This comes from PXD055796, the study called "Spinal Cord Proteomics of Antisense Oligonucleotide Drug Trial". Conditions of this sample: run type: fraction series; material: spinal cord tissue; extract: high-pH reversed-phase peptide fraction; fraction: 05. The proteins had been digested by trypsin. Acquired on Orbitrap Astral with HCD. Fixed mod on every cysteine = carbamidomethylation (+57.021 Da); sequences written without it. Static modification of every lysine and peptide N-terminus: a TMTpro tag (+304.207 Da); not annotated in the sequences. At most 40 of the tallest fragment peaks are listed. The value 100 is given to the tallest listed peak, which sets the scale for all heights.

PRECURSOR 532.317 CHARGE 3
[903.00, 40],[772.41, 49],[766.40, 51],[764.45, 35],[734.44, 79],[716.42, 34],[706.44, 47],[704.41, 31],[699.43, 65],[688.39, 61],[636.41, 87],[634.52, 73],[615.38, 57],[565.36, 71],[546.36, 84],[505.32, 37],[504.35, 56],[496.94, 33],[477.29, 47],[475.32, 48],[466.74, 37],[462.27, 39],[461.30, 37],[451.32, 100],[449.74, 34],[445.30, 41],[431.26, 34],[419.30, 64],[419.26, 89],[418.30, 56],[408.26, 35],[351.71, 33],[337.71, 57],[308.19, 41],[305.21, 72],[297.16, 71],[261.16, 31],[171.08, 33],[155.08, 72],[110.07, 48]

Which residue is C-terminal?
Lysine, symbol K.

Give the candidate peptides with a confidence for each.
LQSTPGAANK
Assignment confidence: 99%
Not ruled out: -

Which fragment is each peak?
y1 at 451.32 | y3 at 636.41 | b2 at 546.36 | b4 at 734.44 | tag ion at 305.21 | int. PGAA at 297.16 | y2 at 565.36 | b3-H2O at 615.38 | b1 at 418.30 | a4 at 706.44 | y5 at 764.45 | y6++ at 431.26 | b4-H2O at 716.42